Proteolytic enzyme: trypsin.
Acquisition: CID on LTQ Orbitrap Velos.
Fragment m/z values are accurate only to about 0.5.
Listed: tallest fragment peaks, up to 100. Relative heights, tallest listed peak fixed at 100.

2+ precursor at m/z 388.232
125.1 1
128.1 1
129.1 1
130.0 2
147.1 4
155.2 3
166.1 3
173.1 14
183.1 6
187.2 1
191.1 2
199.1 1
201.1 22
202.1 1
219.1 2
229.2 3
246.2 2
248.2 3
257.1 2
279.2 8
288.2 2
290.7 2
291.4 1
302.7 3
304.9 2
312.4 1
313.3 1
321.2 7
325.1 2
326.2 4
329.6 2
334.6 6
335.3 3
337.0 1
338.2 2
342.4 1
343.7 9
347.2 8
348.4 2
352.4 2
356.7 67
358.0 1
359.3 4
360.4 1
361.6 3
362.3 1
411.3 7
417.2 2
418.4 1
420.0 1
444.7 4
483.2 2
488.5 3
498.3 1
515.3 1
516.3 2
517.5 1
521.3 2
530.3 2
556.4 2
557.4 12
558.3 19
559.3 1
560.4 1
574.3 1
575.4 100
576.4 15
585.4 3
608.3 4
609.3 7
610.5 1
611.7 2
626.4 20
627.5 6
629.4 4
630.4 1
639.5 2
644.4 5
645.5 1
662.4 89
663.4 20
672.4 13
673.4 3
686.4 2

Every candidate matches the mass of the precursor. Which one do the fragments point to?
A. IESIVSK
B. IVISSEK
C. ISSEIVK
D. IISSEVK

Option C.

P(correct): 99%
Explained peaks:
- y1, 147.1
- a2, 173.1
- b2-H2O, 183.1
- b2, 201.1
- y2-NH3, 229.2
- y2, 246.2
- y5-H2O 2+, 279.2
- b3, 288.2
- y3, 359.3
- y3 isotope, 360.4
- y4, 488.5
- y5-H2O, 557.4
- y5-NH3, 558.3
- y5-NH3 isotope, 559.3
- y5, 575.4
- y5 isotope, 576.4
- b6, 629.4
- b6 isotope, 630.4
- y6-H2O, 644.4
- y6-H2O isotope, 645.5
- y6, 662.4
- y6 isotope, 663.4